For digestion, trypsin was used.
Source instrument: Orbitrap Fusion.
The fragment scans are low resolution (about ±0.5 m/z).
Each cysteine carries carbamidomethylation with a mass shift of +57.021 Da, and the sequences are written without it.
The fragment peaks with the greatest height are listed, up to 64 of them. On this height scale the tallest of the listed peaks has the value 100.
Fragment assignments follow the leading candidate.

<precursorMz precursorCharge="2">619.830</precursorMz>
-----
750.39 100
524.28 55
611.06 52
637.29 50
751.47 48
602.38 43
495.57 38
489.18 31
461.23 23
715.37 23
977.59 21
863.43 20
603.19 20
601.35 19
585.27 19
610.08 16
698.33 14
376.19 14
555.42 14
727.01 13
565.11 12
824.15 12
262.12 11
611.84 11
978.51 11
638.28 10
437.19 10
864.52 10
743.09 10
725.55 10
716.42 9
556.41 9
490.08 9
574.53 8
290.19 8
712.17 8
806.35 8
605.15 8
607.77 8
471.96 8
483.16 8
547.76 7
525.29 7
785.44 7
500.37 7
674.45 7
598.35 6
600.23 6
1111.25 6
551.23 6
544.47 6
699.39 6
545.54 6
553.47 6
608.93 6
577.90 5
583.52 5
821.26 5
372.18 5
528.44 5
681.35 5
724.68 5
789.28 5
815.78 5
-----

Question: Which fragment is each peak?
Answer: 290.19 -> y2 +DR, 437.19 -> y3 +F, 524.28 -> y4 +S, 637.29 -> y5 +L, 750.39 -> y6 +L, 863.43 -> y7 +I, 977.59 -> y8 +N, 262.12 -> b2 +FN, 376.19 -> b3 +N, 489.18 -> b4 +I, 602.38 -> b5 +L, 715.37 -> b6 +L, 585.27 -> b5-NH3, 698.33 -> b6-NH3, 785.44 -> b7-NH3, 461.23 -> a4, 611.06 -> p-H2O(2+), 490.08 -> b4+i, 525.29 -> y4+i, 603.19 -> b5+i, 638.28 -> y5+i, 699.39 -> b6-NH3+i, 716.42 -> b6+i, 751.47 -> y6+i, 864.52 -> y7+i, 978.51 -> y8+i

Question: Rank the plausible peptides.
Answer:
#1 FNNILLSFDR: 99%

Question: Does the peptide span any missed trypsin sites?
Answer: The peptide contains none.

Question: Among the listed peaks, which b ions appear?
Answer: b2, b3, b4, b5 and b6.

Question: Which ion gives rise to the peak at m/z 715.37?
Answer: m/z 715.37 is labelled b6, which refers to the first 6 residues (FNNILL), charge 1+.

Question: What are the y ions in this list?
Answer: y2, y3, y4, y5, y6, y7 and y8.